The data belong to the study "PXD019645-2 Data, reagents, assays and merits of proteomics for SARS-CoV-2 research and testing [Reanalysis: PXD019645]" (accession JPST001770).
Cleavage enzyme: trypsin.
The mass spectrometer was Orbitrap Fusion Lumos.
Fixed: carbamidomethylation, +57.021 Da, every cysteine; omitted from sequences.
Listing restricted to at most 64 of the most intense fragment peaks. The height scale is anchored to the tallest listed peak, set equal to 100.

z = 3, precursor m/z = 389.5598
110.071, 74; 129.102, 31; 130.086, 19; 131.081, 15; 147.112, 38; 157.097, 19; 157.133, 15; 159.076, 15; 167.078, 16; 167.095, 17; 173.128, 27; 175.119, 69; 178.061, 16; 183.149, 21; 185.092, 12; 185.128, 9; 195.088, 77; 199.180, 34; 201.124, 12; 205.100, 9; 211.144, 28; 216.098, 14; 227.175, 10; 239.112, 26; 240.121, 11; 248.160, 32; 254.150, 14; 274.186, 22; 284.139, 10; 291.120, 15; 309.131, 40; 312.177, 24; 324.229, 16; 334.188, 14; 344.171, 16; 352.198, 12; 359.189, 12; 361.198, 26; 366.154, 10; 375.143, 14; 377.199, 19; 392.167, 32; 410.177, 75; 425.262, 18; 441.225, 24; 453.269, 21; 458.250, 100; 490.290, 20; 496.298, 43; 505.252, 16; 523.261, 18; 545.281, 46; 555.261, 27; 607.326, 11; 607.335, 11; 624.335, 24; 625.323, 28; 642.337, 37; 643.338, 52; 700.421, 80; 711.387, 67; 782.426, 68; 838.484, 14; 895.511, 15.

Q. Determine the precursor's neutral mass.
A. 1165.658 Da, i.e. (m/z − 1.00728) × 3.

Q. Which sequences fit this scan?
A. {"ASLLASQALHR": "99%"}

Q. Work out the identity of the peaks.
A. 110.071 Imm-H, 131.081 a2, 159.076 b2, 175.119 y1, 254.150 b3-H2O, 312.177 y2, 425.262 y3, 496.298 y4, 607.335 y5-NH3, 711.387 y6, 782.426 y7, 895.511 y8

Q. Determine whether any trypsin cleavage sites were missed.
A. Missed cleavages: none.